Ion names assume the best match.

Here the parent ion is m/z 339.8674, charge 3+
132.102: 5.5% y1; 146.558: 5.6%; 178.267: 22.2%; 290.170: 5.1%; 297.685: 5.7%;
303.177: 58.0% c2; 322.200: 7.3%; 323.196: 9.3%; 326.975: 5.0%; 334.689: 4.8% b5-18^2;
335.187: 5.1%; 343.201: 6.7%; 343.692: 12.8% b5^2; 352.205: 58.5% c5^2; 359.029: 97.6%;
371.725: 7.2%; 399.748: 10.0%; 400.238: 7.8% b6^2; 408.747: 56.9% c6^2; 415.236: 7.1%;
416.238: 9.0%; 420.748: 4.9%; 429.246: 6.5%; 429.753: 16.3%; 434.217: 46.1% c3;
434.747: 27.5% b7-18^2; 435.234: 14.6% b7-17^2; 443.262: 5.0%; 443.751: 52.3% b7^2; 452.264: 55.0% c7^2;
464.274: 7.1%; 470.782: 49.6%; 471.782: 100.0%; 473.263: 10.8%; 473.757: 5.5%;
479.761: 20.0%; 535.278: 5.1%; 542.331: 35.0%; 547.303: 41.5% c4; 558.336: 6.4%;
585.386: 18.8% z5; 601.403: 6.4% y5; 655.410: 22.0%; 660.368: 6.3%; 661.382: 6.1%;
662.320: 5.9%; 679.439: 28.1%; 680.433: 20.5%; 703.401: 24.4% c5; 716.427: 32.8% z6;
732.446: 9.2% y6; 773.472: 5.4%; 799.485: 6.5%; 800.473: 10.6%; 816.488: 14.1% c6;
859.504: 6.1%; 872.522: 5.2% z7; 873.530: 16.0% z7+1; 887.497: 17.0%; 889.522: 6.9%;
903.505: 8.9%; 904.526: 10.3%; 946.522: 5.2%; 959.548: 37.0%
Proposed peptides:
#1 ERMLRLSL - high
Formula: C43H80N14O12S
Calculated monoisotopic mass: 1016.5801 Da
Matched intensity: 46%
Bond coverage: 7 of 7
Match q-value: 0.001
Protein match: Endoplasmin (HSP90B1, P14625)
Location: 740-747
Measured neutral mass: 1016.580 Da

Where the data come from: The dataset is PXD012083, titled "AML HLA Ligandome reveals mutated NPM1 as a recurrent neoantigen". organism=Homo sapiens. The sample: clinical group: acute myeloid leukemia; extract: HLA-bound peptides (immunoprecipitation). Peptides analyzed as is, no protease digest. Fragmentation used: EThcD.